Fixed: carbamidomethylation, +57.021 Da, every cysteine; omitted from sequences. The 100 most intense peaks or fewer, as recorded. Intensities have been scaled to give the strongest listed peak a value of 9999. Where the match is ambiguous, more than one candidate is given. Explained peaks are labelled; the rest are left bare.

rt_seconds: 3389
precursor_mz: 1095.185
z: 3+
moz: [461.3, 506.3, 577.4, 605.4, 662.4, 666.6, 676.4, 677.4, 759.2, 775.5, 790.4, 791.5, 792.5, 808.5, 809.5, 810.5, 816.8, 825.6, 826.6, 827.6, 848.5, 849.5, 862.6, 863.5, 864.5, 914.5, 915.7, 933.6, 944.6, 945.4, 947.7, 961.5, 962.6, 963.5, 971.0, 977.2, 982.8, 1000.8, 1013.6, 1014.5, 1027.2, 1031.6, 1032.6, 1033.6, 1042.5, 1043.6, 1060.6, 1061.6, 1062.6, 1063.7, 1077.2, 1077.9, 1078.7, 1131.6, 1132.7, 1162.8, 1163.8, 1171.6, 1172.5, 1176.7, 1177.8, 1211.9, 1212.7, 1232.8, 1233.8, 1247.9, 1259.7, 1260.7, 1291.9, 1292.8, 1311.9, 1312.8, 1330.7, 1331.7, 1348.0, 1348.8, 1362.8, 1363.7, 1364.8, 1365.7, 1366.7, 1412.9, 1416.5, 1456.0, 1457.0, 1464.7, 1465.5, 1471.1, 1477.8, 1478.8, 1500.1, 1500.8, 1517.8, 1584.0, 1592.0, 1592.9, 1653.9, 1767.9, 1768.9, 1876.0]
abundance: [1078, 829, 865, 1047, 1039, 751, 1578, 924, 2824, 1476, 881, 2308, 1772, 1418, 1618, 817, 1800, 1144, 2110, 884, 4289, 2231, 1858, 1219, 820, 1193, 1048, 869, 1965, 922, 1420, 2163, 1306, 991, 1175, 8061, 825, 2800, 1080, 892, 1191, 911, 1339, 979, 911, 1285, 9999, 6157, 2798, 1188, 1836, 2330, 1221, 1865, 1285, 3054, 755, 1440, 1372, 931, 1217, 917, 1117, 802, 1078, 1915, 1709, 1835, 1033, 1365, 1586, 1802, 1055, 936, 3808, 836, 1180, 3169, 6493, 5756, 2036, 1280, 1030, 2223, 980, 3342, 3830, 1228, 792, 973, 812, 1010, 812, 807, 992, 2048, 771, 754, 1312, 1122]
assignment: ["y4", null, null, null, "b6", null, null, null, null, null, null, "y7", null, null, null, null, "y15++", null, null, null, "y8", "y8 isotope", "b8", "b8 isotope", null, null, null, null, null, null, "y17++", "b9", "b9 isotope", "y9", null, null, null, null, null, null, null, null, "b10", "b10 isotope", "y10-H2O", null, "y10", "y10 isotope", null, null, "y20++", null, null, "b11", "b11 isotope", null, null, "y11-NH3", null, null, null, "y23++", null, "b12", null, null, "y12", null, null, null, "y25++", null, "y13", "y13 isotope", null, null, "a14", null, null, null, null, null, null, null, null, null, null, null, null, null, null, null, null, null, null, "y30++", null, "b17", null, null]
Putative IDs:
- VWAPHAEAVAVTGTFDDWAAQPDGSKDDAQK (99%)
Modifications: none
Elemental formula: C145H211N39O49
Theoretical neutral mass: 3282.5218 Da
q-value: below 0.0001
Taxon: Cutibacterium granulosum
Observed mass: 3282.533 Da
Order not shown by the fragments: W2-A6, E7-A8, G13-T14, F15-D16, A20-Q21, S25-D27, D28-K31

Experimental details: The origin of the sample is Cutibacterium granulosum DSM 20700. The enzyme used for digestion was trypsin. Measured on Orbitrap Fusion Lumos (CID). The fragment scans are low resolution (about ±0.5 m/z).